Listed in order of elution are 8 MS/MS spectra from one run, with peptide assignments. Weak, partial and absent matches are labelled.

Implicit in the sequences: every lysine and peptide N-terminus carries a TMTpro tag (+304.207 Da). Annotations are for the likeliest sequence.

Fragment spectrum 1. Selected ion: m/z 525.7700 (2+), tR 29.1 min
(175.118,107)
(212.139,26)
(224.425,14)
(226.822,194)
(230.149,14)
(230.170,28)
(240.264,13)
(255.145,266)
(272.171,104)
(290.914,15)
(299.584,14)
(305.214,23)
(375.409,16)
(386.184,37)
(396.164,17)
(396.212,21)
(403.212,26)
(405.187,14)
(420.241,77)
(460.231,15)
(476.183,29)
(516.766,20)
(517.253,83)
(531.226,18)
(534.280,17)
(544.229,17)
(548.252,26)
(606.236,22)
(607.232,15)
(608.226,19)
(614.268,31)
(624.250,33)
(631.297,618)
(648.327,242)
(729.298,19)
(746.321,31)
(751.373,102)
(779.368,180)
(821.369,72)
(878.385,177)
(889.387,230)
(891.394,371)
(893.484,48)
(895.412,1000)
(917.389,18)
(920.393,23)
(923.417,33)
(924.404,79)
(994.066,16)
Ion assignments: 175.12 is y1 | 272.17 is y2 | 403.21 is y3 | 460.23 is y4 | 517.25 is y5 | 631.30 is y6 | 420.24 is b1 | 534.28 is b2 | 648.33 is b4 | 779.37 is b5 | 255.15 is y2-17 | 386.18 is y3-17 | 614.27 is y6-17 | 751.37 is a5 | 516.77 is precursor-18^2+ | 305.21 is whole tag
Putative peptide: DNGGMPR (prob. 0.99)
Mass error: +0.6 ppm

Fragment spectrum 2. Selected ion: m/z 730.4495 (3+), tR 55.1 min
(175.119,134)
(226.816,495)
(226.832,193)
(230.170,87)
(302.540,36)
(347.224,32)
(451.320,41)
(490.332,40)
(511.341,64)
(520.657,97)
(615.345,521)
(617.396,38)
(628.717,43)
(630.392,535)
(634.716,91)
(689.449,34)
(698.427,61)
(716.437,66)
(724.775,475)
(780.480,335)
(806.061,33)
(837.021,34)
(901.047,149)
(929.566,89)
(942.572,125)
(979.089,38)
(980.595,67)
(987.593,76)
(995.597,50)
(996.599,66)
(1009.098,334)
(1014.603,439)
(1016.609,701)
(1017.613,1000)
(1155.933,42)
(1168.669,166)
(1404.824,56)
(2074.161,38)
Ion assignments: 175.12 is y1 | 630.39 is y5 | 1168.67 is y10 | 511.34 is b3^2+ | 780.48 is b8^2+ | 837.02 is b9^2+ | 901.05 is b10^2+ | 942.57 is b11-18^2+ | 724.78 is precursor-17^3+
Putative peptide: KQRPVNLDLQTIR (prob. 0.90)
Mass error: -1.6 ppm

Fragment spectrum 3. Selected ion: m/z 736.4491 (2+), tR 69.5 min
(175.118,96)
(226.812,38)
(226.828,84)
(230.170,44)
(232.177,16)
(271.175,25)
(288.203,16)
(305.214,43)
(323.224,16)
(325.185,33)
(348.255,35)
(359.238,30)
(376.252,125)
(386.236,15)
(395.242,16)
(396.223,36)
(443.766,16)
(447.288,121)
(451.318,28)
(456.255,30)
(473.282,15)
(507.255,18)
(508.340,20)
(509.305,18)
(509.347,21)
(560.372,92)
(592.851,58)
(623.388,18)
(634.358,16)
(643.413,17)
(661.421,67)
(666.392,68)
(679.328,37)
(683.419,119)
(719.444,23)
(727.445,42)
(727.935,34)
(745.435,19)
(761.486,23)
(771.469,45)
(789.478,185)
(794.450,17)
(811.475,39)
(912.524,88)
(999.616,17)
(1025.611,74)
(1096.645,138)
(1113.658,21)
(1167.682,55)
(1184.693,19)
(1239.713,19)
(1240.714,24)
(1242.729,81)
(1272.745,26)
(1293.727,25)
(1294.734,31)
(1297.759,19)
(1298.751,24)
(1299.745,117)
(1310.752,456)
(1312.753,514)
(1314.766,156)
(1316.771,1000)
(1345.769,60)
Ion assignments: 175.12 is y1 | 288.20 is y2 | 359.24 is y3 | 473.28 is y4 | 683.42 is y6 | 811.48 is y7 | 912.52 is y8 | 1025.61 is y9 | 1096.65 is y10 | 376.25 is b1 | 447.29 is b2 | 560.37 is b3 | 661.42 is b4 | 789.48 is b5 | 999.62 is b7 | 1113.66 is b8 | 1184.69 is b9 | 271.18 is y2-17 | 456.26 is y4-17 | 666.39 is y6-17 | 794.45 is y7-17 | 643.41 is b4-18 | 771.47 is b5-18 | 348.26 is a1 | 761.49 is a5 | 727.45 is precursor-18^2+ | 727.94 is precursor-17^2+ | 325.19 is internal PLN | 396.22 is internal PLNA | 509.31 is internal PLNAL | 305.21 is whole tag
Putative peptide: AALTQPLNALR (prob. 0.99)
Mass error: -0.4 ppm

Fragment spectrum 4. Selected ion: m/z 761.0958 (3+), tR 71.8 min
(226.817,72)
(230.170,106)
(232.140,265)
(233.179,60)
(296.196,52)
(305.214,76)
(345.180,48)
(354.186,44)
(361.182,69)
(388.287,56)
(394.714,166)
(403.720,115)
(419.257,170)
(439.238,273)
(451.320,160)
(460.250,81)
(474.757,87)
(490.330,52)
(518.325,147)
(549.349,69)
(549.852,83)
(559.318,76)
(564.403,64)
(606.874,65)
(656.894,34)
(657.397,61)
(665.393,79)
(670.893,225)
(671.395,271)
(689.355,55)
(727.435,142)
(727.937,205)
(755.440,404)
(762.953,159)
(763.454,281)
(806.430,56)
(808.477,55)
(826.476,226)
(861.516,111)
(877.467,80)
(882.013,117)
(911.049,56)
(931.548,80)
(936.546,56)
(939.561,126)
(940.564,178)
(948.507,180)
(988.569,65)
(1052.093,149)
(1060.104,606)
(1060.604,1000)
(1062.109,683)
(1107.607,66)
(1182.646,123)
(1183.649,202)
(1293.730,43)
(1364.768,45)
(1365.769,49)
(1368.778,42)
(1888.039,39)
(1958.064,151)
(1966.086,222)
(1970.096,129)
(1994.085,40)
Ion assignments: 451.32 is y1 | 564.40 is y2 | 936.55 is y6 | 1107.61 is y8 | 806.43 is b6 | 877.47 is b7 | 948.51 is b8 | 689.36 is b5-18 | 305.21 is whole tag
Putative peptide: GSGNSVAALLGNSNGNLK (prob. 0.90)
Mass error: -1.2 ppm
Probable second peptide in the scan: NVFKNEIAPVVVEGR (3+, m/z 760.45): 232.14 is y2 | 361.18 is y3 | 460.25 is y4 | 518.33 is b2 | 559.32 is y5 | 665.39 is b3 | 755.44 is y7 | 826.48 is y8 | 939.56 is y9 | 1182.65 is y11

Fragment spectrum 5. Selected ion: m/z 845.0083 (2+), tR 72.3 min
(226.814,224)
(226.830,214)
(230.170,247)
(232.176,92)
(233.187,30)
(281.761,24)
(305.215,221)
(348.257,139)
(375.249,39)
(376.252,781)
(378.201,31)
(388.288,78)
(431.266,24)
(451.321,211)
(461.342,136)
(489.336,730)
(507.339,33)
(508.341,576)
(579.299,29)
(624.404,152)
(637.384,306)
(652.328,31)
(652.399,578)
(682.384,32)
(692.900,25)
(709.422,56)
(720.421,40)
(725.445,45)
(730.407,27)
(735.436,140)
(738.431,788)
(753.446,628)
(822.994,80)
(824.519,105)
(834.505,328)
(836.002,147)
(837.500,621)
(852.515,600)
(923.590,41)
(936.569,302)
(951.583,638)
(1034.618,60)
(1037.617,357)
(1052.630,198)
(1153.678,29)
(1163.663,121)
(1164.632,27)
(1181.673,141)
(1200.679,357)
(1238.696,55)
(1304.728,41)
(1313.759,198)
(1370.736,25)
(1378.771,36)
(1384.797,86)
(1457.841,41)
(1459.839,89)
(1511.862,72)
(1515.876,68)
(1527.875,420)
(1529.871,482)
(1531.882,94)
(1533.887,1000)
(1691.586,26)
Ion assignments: 451.32 is y1 | 508.34 is y2 | 637.38 is y3 | 738.43 is y4 | 837.50 is y5 | 936.57 is y6 | 1037.62 is y7 | 1200.68 is y8 | 1313.76 is y9 | 376.25 is b1 | 489.34 is b2 | 652.40 is b3 | 753.45 is b4 | 852.52 is b5 | 951.58 is b6 | 1052.63 is b7 | 1181.67 is b8 | 1238.70 is b9 | 720.42 is y4-18 | 735.44 is b4-18 | 834.51 is b5-18 | 1034.62 is b7-18 | 1163.66 is b8-18 | 348.26 is a1 | 461.34 is a2 | 624.40 is a3 | 824.52 is a5 | 923.59 is a6 | 1153.68 is a8 | 836.00 is precursor-18^2+ | 378.20 is internal LYT | 305.22 is whole tag
Putative peptide: ALYTVVTEGK (prob. 0.99)
Mass error: +0.9 ppm

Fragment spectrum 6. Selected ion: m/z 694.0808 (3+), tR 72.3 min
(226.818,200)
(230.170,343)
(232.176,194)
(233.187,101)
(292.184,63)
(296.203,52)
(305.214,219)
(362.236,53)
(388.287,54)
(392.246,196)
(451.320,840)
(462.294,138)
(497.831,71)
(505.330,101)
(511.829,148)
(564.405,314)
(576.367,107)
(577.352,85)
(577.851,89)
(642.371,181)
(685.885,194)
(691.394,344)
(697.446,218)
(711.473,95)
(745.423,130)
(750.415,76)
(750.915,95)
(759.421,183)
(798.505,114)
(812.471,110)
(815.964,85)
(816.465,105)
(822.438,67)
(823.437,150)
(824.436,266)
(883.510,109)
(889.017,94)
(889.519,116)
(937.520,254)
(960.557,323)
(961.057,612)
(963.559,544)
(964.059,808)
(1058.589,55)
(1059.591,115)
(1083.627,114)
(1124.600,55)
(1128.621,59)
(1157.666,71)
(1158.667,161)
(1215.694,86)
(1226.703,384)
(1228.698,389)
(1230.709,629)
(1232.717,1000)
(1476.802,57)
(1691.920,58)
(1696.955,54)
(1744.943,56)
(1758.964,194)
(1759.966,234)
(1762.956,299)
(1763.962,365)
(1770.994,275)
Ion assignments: 451.32 is y1 | 564.41 is y2 | 711.47 is y3 | 798.51 is y4 | 1058.59 is y6 | 1157.67 is y7 | 362.24 is b1 | 462.29 is b3^2+ | 511.83 is b4^2+ | 577.35 is b5^2+ | 305.21 is whole tag | 577.85 is b5^2+ iso1
Putative peptide: GKEVMESFIK (prob. 0.90)
Mass error: -0.7 ppm

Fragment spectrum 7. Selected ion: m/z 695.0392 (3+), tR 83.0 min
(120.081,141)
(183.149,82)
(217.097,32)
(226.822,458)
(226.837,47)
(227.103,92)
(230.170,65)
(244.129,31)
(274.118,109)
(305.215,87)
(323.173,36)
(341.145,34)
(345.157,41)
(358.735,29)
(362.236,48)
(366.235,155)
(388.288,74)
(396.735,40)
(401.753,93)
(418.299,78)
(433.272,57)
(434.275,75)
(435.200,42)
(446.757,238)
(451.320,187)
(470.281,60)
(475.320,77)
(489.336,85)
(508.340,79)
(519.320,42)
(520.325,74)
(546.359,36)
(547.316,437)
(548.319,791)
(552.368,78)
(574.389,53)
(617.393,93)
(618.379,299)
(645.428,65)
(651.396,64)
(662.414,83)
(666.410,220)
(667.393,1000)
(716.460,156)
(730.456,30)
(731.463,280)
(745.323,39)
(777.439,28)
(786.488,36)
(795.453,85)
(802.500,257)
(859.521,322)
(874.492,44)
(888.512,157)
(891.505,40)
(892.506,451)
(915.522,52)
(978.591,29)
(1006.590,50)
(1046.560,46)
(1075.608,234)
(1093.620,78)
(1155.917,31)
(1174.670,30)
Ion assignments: 786.49 is y7 | 915.52 is y8 | 1046.56 is y9 | 362.24 is b1 | 475.32 is b2 | 574.39 is b3 | 645.43 is b4 | 305.22 is whole tag
Putative peptide: GLVAM(+15.99)NMMEGTLVQIR (prob. 0.80); else GLVAMNM(+15.99)MEGTLVQIR (prob. 0.10)
Probable second peptide in the scan: IAELAGFSVPENTK (3+, m/z 695.40): 451.32 is y1 | 489.34 is b2 | 552.37 is y2 | 618.38 is b3 | 666.41 is y3 | 731.46 is b4 | 795.45 is y4 | 802.50 is b5 | 859.52 is b6 | 892.51 is y5 | 1006.59 is b7 | 1093.62 is b8

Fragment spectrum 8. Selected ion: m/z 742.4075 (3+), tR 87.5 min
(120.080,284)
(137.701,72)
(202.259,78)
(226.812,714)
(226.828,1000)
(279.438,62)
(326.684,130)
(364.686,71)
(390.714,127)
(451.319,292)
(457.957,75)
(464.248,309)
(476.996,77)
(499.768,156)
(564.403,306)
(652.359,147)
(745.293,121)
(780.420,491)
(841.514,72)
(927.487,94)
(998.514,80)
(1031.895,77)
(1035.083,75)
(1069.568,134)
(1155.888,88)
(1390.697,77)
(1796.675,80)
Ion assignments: 451.32 is y1 | 564.40 is y2 | 841.51 is y4 | 652.36 is b3 | 780.42 is b4 | 927.49 is b5 | 1069.57 is b7 | 120.08 is immonium F
Putative peptide: FAEQFAALSDNYLK (prob. 0.99)
Mass error: -0.8 ppm

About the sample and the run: Peptides were generated by digestion with trypsin. Instrument | Orbitrap Fusion Lumos.